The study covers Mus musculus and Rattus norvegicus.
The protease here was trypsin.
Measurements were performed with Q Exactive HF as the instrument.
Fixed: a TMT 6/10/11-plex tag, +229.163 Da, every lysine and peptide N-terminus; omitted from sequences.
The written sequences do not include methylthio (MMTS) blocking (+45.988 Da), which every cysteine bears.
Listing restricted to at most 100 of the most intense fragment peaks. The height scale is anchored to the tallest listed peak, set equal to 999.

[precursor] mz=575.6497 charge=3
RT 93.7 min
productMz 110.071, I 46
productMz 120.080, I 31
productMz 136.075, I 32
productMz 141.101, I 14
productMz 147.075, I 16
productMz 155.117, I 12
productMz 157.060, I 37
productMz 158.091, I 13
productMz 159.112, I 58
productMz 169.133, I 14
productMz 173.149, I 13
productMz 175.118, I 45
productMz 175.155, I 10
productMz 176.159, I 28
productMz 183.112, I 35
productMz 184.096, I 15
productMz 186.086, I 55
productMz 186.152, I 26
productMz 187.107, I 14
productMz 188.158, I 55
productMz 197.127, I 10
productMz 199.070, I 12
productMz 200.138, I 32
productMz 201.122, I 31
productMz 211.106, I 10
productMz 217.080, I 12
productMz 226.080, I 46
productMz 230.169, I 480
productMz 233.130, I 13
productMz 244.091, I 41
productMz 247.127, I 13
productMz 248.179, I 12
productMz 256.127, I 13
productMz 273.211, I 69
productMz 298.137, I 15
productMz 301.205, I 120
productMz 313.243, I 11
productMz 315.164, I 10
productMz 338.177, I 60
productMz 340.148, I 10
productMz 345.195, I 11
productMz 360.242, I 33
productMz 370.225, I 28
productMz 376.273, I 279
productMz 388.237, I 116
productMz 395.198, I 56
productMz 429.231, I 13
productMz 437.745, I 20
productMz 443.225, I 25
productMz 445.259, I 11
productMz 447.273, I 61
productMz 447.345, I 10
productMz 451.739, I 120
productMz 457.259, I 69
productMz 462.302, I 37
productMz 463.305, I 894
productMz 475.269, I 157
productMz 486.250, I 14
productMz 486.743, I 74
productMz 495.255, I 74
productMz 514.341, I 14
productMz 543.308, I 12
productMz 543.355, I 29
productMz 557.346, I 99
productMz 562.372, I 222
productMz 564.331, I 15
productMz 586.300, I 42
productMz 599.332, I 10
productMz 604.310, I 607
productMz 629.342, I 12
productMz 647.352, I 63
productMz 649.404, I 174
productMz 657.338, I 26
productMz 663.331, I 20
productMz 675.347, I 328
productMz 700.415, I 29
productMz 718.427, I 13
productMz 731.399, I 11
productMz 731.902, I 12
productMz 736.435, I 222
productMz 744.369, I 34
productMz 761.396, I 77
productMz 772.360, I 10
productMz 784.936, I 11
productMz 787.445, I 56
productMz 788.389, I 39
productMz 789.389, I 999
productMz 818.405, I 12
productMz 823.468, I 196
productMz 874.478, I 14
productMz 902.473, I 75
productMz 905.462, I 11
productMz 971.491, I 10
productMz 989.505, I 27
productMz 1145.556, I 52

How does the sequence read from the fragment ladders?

For precursor m/z 575.6497 and charge 3+: neutral mass 1723.927 Da.

Here is the y series, read from the C-terminus and starting from water plus a proton (19.018):
y1 376.273: +357.255 = K(+229.16)
y2 463.305: +87.032 = S
y3 562.372: +99.067 = V
y4 649.404: +87.032 = S
y5 736.435: +87.031 = S
y6 823.468: +87.033 = S
Beyond the last y ion, up to the whole peptide (MH+): 901.47 = an unassigned stretch

b ladder, read from the N-terminal end, beginning with a proton (1.007):
b1 301.205: +300.198 = A with the terminal +229.16
b2 388.237: +87.032 = S
b3 475.269: +87.032 = S
b4 604.310: +129.041 = E
b5 675.347: +71.037 = A
b6 789.389: +114.042 = N
b7 902.473: +113.084 = L/I
b8 989.505: +87.032 = S

ASSEANISSSVSK is the matched peptide, and its calculated mass is 1723.936 Da. Note that the steps do not separate L from I.

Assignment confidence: 0.99
Assignments: 158.091 is int. AN-CO | 159.112 is int. SV-CO | 183.112 is int. IS-H2O | 186.086 is int. AN | 187.107 is int. SV | 199.070 is int. SE-H2O | 201.122 is int. IS | 217.080 is int. SE | 230.169 is intact tag | 273.211 is a(1) | 301.205 is b(1) | 315.164 is int. NIS | 360.242 is a(2) | 370.225 is b(2)-H2O | 376.273 is y(1) | 388.237 is b(2) | 447.273 is a(3) | 457.259 is b(3)-H2O | 463.305 is y(2) | 475.269 is b(3) | 562.372 is y(3) | 586.300 is b(4)-H2O | 604.310 is b(4) | 647.352 is a(5) | 649.404 is y(4) | 657.338 is b(5)-H2O | 675.347 is b(5) | 718.427 is y(5)-H2O | 736.435 is y(5) | 761.396 is a(6) | 772.360 is b(6)-NH3 | 789.389 is b(6) | 823.468 is y(6) | 874.478 is a(7) | 902.473 is b(7) | 971.491 is b(8)-H2O | 989.505 is b(8) | 1145.556 is b(10)-H2O